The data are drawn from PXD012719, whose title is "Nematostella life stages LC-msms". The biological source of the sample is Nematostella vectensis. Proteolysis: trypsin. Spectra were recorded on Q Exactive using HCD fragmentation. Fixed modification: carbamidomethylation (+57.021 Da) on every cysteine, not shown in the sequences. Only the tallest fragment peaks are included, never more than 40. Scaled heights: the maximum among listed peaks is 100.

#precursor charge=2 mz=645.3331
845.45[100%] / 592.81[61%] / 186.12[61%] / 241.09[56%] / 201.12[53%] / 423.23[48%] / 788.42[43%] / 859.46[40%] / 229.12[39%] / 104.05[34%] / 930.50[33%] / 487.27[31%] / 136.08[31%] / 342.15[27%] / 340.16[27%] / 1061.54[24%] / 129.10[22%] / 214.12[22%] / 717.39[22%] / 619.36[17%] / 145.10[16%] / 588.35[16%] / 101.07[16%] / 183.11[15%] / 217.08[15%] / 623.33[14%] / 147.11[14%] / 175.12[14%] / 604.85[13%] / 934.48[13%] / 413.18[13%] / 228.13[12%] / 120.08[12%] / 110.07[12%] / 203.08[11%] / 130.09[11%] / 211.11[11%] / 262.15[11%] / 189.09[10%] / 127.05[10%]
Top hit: EVMAAAENVLSR
Reliability: 0.90
Modified residues: none; Mass error: +5.5 ppm; Explained intensity: 38%; Bond coverage: 8 of 11; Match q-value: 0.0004; Source protein: acylaminoacyl-peptidase (NEMVEDRAFT_v1g167135, A7S6Q1); Location: 556-567; Species: Nematostella vectensis; Measured neutral mass: 1288.652 Da
Assigned peaks: y1 = 175.12, y2 = 262.15, y5 = 588.35, y6 = 717.39, y7 = 788.42, y8 = 859.46, y9 = 930.50, y10 = 1061.54, b2 = 229.12, b2-H2O = 211.11, b3-H2O = 342.15, b4-H2O = 413.18, a2 = 201.12, int. AAA = 214.12, imm. M = 104.05